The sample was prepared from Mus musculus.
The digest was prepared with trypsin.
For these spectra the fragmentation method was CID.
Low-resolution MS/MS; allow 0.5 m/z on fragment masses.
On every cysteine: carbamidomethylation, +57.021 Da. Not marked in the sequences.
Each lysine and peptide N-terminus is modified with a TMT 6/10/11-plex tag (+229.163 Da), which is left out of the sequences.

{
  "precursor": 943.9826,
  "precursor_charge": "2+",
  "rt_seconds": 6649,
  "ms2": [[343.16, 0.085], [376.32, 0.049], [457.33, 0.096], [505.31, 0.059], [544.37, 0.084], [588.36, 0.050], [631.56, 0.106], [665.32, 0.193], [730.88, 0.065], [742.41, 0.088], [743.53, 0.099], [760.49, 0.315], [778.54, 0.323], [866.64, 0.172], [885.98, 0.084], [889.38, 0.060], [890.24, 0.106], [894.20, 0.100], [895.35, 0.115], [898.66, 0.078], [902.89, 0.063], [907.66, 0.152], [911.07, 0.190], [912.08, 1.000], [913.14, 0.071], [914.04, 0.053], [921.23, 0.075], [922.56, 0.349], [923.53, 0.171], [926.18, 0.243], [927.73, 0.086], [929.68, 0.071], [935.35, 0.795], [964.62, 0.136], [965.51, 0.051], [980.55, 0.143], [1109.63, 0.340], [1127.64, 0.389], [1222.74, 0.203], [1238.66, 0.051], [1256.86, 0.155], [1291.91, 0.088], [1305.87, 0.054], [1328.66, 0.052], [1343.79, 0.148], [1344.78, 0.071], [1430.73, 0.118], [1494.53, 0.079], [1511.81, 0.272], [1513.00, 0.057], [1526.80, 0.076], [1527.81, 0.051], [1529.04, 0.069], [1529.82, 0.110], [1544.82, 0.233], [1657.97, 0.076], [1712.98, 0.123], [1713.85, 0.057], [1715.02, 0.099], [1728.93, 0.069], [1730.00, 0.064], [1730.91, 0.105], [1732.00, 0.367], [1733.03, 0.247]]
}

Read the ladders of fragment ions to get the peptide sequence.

Since the precursor at m/z 943.9826 has charge 2+, its neutral mass is 1885.951 Da.

y-ion series, C-terminus onward, starting at 19.018 (water plus a proton):
y1 376.32: +357.30 = K(+229.16)
y2 505.31: +128.99 = E
y3 665.32: +160.01 = C(+57.02)
y4 778.54: +113.22 = L/I
y5 907.66: +129.12 = E
y6 964.62: +56.96 = G
y7 1127.64: +163.02 = Y
y8 1256.86: +129.22 = E
y9 1343.79: +86.93 = S
y10 1430.73: +86.94 = S
y11 1544.82: +114.09 = N
Whole peptide (MH+) minus the last y ion: 342.14 = L/I with the terminal +229.16

The b series is read from the N-terminus and starts from a proton (1.007):
b2 457.33: +456.32 = a gap that fits A + R, or L/I + N, or Q + V, after taking off the terminal +229.16 (order open)
b3 544.37: +87.04 = S
b4 631.56: +87.19 = S
b5 760.49: +128.93 = E
b7 980.55: +220.06 = a gap that fits G + Y (order open)
b8 1109.63: +129.08 = E
b9 1222.74: +113.11 = L/I
b11 1511.81: +289.07 = a gap that fits C(+57.02) + E (order open)
MH+ less water exceeds the last b ion by 357.14, corresponding to K(+229.16)

Calculated mass 1885.950 Da; matched peptide LNSSEYGELCEK. The mass differences alone cannot distinguish L from I.

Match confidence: 0.99
Fragment ions: y1 (376.32), b2 (457.33), y2 (505.31), b3 (544.37), b4 (631.56), y3 (665.32), b5-H2O (742.41), b5-NH3 (743.53), b5 (760.49), y4 (778.54), y5 (907.66), p-H2O 2+ (935.35), y6 (964.62), y6 isotope (965.51), b7 (980.55), b8 (1109.63), y7 (1127.64), b9 (1222.74), y8-H2O (1238.66), y8 (1256.86), y9 (1343.79), y9 isotope (1344.78), y10 (1430.73), b11 (1511.81), b11 isotope (1513.00), y11-H2O (1526.80), y11 (1544.82)